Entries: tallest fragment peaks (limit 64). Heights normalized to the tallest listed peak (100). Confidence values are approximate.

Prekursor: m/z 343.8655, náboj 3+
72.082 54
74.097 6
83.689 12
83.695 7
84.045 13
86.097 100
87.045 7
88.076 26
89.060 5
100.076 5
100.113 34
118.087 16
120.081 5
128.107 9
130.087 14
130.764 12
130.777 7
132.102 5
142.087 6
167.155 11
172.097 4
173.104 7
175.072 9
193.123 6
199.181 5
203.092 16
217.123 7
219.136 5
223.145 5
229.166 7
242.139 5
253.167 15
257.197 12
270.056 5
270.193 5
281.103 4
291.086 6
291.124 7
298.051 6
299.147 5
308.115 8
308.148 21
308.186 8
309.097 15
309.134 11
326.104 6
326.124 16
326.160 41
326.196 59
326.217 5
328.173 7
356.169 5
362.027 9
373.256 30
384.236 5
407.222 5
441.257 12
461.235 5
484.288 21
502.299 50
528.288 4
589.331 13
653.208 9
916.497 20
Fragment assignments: 86.097 Imm-L/I, 72.082 Imm-V, 502.299 y4, 373.256 y3, 484.288 y4-H2O, 916.497 y8, 118.087 y1, 253.167 b2-NH3, 589.331 y5, 84.045 Imm-E-H2O, 441.257 b4, 328.173 int RNG, 384.236 b3, 407.222 b7++, 100.076 y1-H2O, 270.193 b2, 528.288 b5
Best hit: IRNGSERVV
Est. probability: 0.99
Modified residues: none | Elemental formula: C42H76N16O14 | Monoisotopic mass: 1028.5727 Da | Mass error: +1.9 ppm | Species: Homo sapiens

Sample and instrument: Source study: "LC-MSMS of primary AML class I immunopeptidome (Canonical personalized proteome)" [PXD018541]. Material from Homo sapiens was analysed. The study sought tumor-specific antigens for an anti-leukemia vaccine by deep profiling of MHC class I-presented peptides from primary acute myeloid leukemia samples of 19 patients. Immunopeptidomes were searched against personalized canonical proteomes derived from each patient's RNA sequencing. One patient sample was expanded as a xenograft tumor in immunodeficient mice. Digestion protocol: none (no protease). The instrument was Q Exactive HF.